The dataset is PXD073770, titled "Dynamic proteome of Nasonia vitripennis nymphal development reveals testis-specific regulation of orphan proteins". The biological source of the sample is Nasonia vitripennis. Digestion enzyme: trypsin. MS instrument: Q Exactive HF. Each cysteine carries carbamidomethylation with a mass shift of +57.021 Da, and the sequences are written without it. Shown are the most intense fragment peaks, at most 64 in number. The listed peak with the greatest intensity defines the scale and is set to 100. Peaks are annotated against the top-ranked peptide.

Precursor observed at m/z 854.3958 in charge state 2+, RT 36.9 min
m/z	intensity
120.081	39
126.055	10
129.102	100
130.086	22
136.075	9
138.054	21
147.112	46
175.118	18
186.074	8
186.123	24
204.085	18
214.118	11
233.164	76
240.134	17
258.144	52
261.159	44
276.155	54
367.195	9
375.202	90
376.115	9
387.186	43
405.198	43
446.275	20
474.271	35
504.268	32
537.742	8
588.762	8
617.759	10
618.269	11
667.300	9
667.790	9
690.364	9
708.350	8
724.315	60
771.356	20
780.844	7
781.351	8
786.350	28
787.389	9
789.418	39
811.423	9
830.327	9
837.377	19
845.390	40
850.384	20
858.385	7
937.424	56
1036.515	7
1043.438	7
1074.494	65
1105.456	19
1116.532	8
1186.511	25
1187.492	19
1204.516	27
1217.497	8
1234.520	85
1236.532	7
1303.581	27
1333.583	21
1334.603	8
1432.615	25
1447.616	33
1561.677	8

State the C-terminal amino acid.
Lysine, i.e. K.

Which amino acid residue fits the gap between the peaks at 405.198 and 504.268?
A residue mass of 99.068, that of valine (V), matches the observed gap of 99.070.

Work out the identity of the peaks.
y1 at 147.112; y2 at 276.155; y3 at 405.198; y4 at 504.268; y6 at 690.364; y7 at 850.384; y8 at 937.424; y9 at 1074.494; y9(2+) at 537.742; y10 at 1234.520; y10(2+) at 617.759; y11 at 1333.583; y11(2+) at 667.300; y12 at 1447.616; y12(2+) at 724.315; b2 at 261.159; b3 at 375.202; b4 at 474.271; b6 at 771.356; b7 at 858.385; b9 at 1105.456; b10 at 1204.516; b11 at 1303.581; b12 at 1432.615; b13 at 1561.677; b13(2+) at 781.351; y1-18 at 129.102; y1-17 at 130.086; y2-18 at 258.144; y3-18 at 387.186; y10-17 at 1217.497; b10-18 at 1186.511; b10-17 at 1187.492; a2 at 233.164; a4 at 446.275; prec-18(2+) at 845.390; NV-28 internal at 186.123; NV internal at 214.118; immonium F at 120.081

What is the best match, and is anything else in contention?
FINVCHSCSVVEEK
Certainty: 0.99

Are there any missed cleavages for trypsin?
Count: 0.

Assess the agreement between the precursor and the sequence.
Error in ppm: +0.8 (calculated m/z 854.3951).

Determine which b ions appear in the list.
b2, b3, b4, b6, b7, b9, b10, b11, b12 and b13.

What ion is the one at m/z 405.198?
m/z 405.198 is labelled y3, which refers to the last 3 residues (EEK), charge 1+.